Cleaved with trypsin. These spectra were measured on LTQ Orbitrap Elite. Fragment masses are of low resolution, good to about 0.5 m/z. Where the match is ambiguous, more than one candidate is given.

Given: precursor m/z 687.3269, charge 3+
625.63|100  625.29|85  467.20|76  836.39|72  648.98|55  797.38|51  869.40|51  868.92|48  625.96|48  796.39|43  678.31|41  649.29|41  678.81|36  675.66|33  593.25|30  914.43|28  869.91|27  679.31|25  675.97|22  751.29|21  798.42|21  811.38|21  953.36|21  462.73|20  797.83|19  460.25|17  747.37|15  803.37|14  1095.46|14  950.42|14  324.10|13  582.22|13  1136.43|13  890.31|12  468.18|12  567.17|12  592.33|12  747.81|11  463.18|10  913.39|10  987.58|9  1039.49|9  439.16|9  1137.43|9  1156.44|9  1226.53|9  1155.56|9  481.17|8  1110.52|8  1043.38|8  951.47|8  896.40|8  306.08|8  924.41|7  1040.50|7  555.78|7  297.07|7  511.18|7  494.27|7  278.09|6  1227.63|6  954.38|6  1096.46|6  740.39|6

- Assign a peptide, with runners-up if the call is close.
  DAHDQIAAQADKLTDYER (99%)

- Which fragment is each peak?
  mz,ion
467.20,y3+
582.22,y4+
796.39,y6+
924.41,y7+
462.73,y7++
1039.49,y8+
1110.52,y9+
555.78,y9++
747.37,y13++
811.38,y14++
869.40,y15++
625.63,y16+++
648.98,y17+++
324.10,b3+
439.16,b4+
567.17,b5+
751.29,b7+
950.42,b9+
511.18,b10++
1136.43,b11+
797.38,b15++
306.08,b3-H2O+
468.18,y3+ isotope
951.47,b9+ isotope
1040.50,y8+ isotope
1137.43,b11+ isotope

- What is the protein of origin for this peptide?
  Phage shock protein A (BAE27_15625, A0A1E7YIJ3), residues 106 to 123.

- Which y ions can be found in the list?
  y3, y4, y6, y7, y8, y9, y13, y14, y15, y16 and y17.

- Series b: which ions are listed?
  b3, b4, b5, b7, b9, b10, b11 and b15.

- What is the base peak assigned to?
  m/z: 625.63 | Ion: y16+++ | Description: the last 16 residues (HDQIAAQADKLTDYER), charge 3+